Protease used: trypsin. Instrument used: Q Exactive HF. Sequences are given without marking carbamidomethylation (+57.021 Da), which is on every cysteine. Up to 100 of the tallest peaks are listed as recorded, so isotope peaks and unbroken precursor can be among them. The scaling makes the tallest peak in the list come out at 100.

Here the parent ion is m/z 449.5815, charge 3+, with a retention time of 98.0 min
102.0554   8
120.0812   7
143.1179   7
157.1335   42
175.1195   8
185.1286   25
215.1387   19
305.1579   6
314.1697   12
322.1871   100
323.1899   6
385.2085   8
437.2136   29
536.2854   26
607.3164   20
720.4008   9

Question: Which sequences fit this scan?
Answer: ALEIAELAVDFR
Chance of being right: 99%

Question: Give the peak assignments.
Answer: 322.1871 [y(2)] | 157.1335 [a(2)] | 437.2136 [y(3)] | 536.2854 [y(4)] | 185.1286 [b(2)] | 607.3164 [y(5)] | 314.1697 [b(3)] | 720.4008 [y(6)] | 385.2085 [int(AELA)] | 102.0554 [imm(E)] | 175.1195 [y(1)] | 120.0812 [imm(F)] | 323.1899 [y(2) isotope] | 305.1579 [y(2)-NH3]

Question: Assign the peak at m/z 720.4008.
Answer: Peak at m/z 720.4008, assigned y(6): the last 6 residues (LAVDFR), charge 1+.

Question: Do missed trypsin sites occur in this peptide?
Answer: No missed sites.

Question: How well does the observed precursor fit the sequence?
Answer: m/z (calc) = 449.5820; error = -1.1 ppm.

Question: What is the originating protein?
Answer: adenosine deaminase (add1, A0A4Y4B7Y2, Microbacterium maritypicum), residues 164 to 175; it is shared, with other genes numbering 2.